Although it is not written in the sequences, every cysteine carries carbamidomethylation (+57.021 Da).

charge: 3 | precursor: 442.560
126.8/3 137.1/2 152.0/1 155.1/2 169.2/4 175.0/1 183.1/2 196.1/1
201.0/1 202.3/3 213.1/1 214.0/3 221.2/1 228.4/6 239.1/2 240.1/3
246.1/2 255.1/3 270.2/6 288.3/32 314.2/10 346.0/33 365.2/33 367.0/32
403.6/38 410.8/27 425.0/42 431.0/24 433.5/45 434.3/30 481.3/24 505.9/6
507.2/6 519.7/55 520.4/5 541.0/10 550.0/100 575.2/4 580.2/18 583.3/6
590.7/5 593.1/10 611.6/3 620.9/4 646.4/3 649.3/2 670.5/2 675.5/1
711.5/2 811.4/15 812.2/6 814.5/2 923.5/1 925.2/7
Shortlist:
1) VQHSNSNRDLR [probable, 90%]
Mods: none
Molecular formula: C52H88N22O19
Calculated mass: 1324.6596 Da
Matched intensity: 53%
Bonds covered: 4 of 10
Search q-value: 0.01
Measured neutral mass: 1324.658 Da
Order not fixed by the main ion series: V1-Q2, S4-R8, L10-R11
Ions assigned: y3++ = 202.3 | b2 = 228.4 | y2 = 288.3 | b3 = 365.2 | y9+++ = 367.0 | y3 = 403.6 | b4-H2O = 434.3 | y8++ = 481.3 | b9++ = 519.7 | y9-H2O++ = 541.0 | y9++ = 550.0

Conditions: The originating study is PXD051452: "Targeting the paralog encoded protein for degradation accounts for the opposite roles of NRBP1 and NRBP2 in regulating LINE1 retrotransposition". Organism: Homo sapiens. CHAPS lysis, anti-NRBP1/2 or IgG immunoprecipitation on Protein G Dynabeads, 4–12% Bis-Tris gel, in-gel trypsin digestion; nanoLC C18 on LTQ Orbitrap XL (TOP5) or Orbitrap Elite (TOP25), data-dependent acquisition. Recorded for this sample: strain: MCF-7; material: cells; extract: immunoprecipitate, in-gel trypsin digest. Digestion protease: trypsin. The fragment scans are low resolution (about ±0.5 m/z).